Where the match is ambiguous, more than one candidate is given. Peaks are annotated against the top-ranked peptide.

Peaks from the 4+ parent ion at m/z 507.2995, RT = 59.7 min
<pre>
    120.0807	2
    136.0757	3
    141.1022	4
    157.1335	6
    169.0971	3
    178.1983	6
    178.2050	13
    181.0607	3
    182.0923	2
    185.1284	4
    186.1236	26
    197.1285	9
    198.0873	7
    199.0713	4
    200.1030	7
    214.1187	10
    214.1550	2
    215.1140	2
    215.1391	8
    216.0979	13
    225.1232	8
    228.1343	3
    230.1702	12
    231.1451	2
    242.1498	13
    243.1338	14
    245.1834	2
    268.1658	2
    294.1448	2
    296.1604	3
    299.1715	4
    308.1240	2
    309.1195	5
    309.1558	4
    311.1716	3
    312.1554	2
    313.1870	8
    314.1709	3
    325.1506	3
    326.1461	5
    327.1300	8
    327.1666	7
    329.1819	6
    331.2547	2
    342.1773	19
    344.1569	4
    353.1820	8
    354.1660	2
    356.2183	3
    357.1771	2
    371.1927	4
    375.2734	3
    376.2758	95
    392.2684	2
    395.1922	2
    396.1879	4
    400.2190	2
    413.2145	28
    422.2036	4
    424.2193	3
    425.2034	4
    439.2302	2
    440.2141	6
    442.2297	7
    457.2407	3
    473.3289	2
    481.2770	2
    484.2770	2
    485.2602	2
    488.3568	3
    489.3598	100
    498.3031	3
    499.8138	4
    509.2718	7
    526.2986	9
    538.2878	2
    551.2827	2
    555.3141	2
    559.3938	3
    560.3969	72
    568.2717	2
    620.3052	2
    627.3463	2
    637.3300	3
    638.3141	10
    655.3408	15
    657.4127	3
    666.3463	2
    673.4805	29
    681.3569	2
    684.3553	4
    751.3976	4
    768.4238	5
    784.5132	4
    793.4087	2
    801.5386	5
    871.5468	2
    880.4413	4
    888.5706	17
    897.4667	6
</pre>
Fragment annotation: {"y1": 376.2758, "y2": 489.3598, "y2++": 245.1834, "y3": 560.3969, "y4": 673.4805, "y5": 801.5386, "y6": 888.5706, "b2": 214.1187, "b3": 342.1773, "b4": 413.2145, "b5": 526.2986, "b6": 655.3408, "b7": 768.4238, "b8": 897.4667, "y5-NH3": 784.5132, "y6-NH3": 871.5468, "y7-H2O++": 499.8138, "b3-NH3": 325.1506, "b4-NH3": 396.1879, "b5-NH3": 509.2718, "b6-H2O": 637.3300, "b6-NH3": 638.3141, "b7-NH3": 751.3976, "b8-NH3": 880.4413, "a2": 186.1236, "a5": 498.3031, "a6": 627.3463, "int AL-CO": 157.1335, "int AL": 185.1284, "int QS-H2O": 198.0873, "int QA": 200.1030, "int LQ-CO": 214.1550, "int LE-CO": 215.1391, "int QS": 216.0979, "int LE-H2O": 225.1232, "int VQ": 228.1343, "int LQ": 242.1498, "int LE": 243.1338, "int ALE-H2O": 296.1604, "int VQA": 299.1715, "int LQS-H2O": 311.1716, "int QAL": 313.1870, "int ALE": 314.1709, "int QSQ-H2O": 326.1461, "int LQS": 329.1819, "int QSQ": 344.1569, "int ELQ-H2O": 353.1820, "int LEI": 356.2183, "int ELQ": 371.1927, "int SQLA": 400.2190, "int QALE": 442.2297, "int LQSQ": 457.2407, "int IELQ": 484.2770, "int LEIE": 485.2602, "whole tag": 230.1702}
Proposed peptide: NVQALEIELQSQLALK[TMT6plex]
Assignment confidence: 99%
Other possibilities: none found
Elemental formula: C87[13C]4H157N22[15N]O28
Mass error: +0.8 ppm
Cleavages seen: 13 of 15
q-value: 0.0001
Species: Homo sapiens

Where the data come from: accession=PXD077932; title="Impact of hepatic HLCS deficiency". The sample is from Mus musculus. Conditions of this sample: run type: fraction series; material: liver; genotype: Hlcs floxed; time: 24 h fasted; tmt mix: eGFP-injected control and iCre-injected Hlcs liver knockout; fraction: 1. Proteins were proteolysed with trypsin. Fragment spectra were generated by HCD and measured on Orbitrap Fusion Lumos.